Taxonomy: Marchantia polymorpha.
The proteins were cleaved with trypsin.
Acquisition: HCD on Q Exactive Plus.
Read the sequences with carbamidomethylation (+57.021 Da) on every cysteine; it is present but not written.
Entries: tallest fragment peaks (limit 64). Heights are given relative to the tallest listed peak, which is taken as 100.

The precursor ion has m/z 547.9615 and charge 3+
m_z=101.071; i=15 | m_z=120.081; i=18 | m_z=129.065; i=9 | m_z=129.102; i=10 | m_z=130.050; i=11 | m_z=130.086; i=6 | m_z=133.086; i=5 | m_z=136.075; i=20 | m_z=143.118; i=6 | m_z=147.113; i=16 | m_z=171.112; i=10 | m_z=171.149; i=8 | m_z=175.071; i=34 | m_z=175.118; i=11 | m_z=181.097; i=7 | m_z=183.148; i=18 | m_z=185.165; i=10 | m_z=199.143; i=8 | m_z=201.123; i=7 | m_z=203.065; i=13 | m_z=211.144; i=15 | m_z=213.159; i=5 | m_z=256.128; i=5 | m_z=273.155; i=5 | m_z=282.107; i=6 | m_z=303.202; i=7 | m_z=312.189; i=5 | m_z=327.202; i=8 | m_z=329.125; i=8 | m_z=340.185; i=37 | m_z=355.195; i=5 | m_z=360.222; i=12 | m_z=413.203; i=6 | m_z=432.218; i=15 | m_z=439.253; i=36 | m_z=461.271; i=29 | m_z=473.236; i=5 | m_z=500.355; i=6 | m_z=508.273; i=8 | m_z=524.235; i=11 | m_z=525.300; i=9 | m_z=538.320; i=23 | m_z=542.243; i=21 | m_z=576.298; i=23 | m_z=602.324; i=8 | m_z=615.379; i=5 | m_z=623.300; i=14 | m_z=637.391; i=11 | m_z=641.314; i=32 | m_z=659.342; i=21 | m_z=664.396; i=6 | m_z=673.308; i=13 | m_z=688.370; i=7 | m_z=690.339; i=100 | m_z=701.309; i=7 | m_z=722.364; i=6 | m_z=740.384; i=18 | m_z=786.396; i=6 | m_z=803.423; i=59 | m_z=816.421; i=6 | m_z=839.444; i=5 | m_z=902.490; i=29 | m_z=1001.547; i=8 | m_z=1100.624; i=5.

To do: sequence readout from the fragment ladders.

The precursor is at m/z 547.9615, its charge is 3+, and its neutral mass is 1640.863 Da.

Here is the y series, read from the C-terminus and starting from water plus a proton (19.018):
y1 147.113: +128.095 = K
y ion 303.202: +156.089 = tentatively R, or G + V, order unknown
y ion 360.222: +57.020 = G
y ion 461.271: +101.049 = T
y ion 576.298: +115.027 = D
y ion 690.339: +114.041 = N
y ion 803.423: +113.084 = L/I
y ion 902.490: +99.067 = V
y ion 1001.547: +99.057 = V
y ion 1100.624: +99.077 = V
Spacing between the final y ion and MH+: 541.25 = residues left unassigned

b series, read from the N-terminus, beginning at a proton (1.007):
b2 203.065: +202.058 = tentatively A + M, or D + S, order unknown
b4 413.203: +210.138 = tentatively L/I + P, order unknown
b5 542.243: +129.040 = E
b6 641.314: +99.071 = V
b7 740.384: +99.070 = V
b8 839.444: +99.060 = V

Combined: {202.058}{210.138}EVVVLNDTG{156.089}K. These steps give only the mass of each gap. Read L as L or I.

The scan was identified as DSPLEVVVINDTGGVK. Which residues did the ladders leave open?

202.058 Da is DS, whose residues add up to 202.059.
210.138 Da is PL, whose residues add up to 210.137.
156.089 Da is GV, whose residues add up to 156.090.
Whole peptide: calculated 1640.862 Da, measured 1640.863.

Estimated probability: 99%
Fragment assignments:
- y1-H2O, 129.10
- y1-NH3, 130.09
- y1, 147.11
- internal-VV-CO, 171.15
- a2, 175.07
- internal-PL-CO, 183.15
- internal-VI-CO, 185.17
- internal-VV, 199.14
- b2, 203.07
- internal-PL, 211.14
- internal-VI, 213.16
- b3-H2O, 282.11
- y3, 303.20
- internal-VIN, 327.20
- internal-PLE, 340.19
- y4, 360.22
- b4, 413.20
- internal-PLEV, 439.25
- y5, 461.27
- b5-H2O, 524.24
- internal-PLEVV, 538.32
- b5, 542.24
- y6, 576.30
- b6-H2O, 623.30
- internal-PLEVVV, 637.39
- b6, 641.31
- y7-NH3, 673.31
- y7, 690.34
- b7-H2O, 722.36
- b7, 740.38
- y8-NH3, 786.40
- y8, 803.42
- b8, 839.44
- y9, 902.49
- y10, 1001.55
- y11, 1100.62